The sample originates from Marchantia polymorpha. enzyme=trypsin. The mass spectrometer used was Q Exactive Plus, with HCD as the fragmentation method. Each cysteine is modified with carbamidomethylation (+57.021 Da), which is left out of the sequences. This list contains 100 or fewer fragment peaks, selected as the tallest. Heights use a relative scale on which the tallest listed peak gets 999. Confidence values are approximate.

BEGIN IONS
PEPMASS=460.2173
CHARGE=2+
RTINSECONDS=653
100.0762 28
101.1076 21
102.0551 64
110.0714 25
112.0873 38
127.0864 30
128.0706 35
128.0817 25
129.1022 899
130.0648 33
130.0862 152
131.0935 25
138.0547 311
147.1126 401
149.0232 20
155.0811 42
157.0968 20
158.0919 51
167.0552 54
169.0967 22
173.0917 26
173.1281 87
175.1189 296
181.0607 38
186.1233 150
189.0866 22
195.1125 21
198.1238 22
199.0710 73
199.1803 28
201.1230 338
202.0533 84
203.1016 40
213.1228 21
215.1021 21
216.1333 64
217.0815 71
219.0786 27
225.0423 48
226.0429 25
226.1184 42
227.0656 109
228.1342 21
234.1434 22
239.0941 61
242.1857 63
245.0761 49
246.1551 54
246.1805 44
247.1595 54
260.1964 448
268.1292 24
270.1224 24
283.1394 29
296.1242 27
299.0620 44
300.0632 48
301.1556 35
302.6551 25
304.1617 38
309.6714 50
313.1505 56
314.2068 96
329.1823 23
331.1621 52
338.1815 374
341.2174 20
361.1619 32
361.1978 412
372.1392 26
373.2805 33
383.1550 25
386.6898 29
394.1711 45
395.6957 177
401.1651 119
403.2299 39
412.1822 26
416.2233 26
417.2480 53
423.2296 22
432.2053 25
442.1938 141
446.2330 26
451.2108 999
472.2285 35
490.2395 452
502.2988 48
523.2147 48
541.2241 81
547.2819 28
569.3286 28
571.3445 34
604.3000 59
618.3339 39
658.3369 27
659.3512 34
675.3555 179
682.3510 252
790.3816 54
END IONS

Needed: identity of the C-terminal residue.
Arginine, i.e. R.

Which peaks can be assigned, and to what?
ion	m/z
y1 +R	175.1189
y2 +W	361.1978
y3 +E	490.2395
y4 +K	618.3339
y4^2+	309.6714
y5 +G	675.3555
y5^2+	338.1815
y6 +D	790.3816
y6^2+	395.6957
b2 +ED	245.0761
y1-NH3	158.0919
y3-H2O	472.2285
y4-NH3^2+	301.1556
y6-H2O^2+	386.6898
b2-H2O	227.0656
b4-H2O	412.1822
b5-H2O	541.2241
a1	102.0551
a2	217.0815
parent-H2O^2+	451.2108
immonium K	101.1076
immonium R-NH3	112.0873

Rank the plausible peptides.
1) EDGKEWR: 99%

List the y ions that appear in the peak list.
y1, y2, y3, y4, y5 and y6.

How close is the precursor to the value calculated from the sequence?
Taking 460.2170 as the calculated m/z, the error equals +0.5 ppm.

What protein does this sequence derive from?
DUF3598 domain-containing protein (Mp_3g21680, A0AAF6B3B5), residues 392 to 398; it is shared, with other genes numbering 1.